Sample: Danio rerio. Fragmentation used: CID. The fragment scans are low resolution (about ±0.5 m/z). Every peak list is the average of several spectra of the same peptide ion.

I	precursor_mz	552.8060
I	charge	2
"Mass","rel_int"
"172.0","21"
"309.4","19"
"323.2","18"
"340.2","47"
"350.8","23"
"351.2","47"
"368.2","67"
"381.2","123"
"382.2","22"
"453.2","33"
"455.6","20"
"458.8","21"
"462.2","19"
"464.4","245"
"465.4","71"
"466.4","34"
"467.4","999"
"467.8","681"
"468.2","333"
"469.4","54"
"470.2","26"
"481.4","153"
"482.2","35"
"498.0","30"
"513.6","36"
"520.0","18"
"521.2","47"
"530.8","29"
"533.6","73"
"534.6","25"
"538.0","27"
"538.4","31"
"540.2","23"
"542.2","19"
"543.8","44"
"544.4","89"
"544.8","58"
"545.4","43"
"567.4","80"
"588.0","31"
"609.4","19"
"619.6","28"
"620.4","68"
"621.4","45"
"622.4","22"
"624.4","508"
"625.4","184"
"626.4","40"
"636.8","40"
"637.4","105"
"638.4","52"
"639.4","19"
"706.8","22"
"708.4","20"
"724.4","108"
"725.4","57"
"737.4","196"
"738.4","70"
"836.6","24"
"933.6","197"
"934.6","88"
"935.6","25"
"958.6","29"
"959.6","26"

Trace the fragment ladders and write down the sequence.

Converting the precursor at m/z 552.8060 (2+) to neutral mass gives 1103.597 Da.

y-ion ladder, read starting at the C-terminus, from H2O plus a proton (19.018):
y(n) 381.2: +362.2 = a gap, not read here
y(n) 567.4: +186.2 = a gap consistent with W, or A + D, or E + G, or S + V
y(n) 624.4: +57.0 = G
y(n) 737.4: +113.0 = L/I
y(n) 836.6: +99.2 = V
y(n) 933.6: +97.0 = P
The whole peptide (MH+) lies 171.0 above the last y ion, matching a gap consistent with G + N

Beginning at a proton (1.007), read the b ions from the N-terminus:
b2 172.0: +171.0 = a gap consistent with G + N
b4 368.2: +196.2 = a gap consistent with P + V
b5 481.4: +113.2 = L/I
b6 538.4: +57.0 = G
b7 637.4: +99.0 = V
b8 724.4: +87.0 = S
b(n) 958.6: +234.2 = a gap, not read here
Delta mass, final b ion to full peptide (MH+ minus water): 128.0 = K/Q

Sequence with mass gaps: <171.0>PVLGVS<234.2>(K/Q). Leu and Ile weigh the same, so both are written L.

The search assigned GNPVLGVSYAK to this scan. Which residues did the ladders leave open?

GN weighs 171.064, for the gap of 171.0.
YA weighs 234.100, for the gap of 234.2.
The peptide's calculated mass is 1103.598 Da.

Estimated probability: 0.99
Peaks accounted for:
mz,ion
381.2,y3
567.4,y5
624.4,y6
737.4,y7
836.6,y8
933.6,y9
467.4,y9++
172.0,b2
368.2,b4
481.4,b5
538.4,b6
637.4,b7
724.4,b8
958.6,b10
351.2,b4-NH3
464.4,b5-NH3
521.2,b6-NH3
620.4,b7-NH3
340.2,a4
382.2,y3 isotope
465.4,b5-NH3 isotope
482.2,b5 isotope
625.4,y6 isotope
638.4,b7 isotope
725.4,b8 isotope
738.4,y7 isotope
934.6,y9 isotope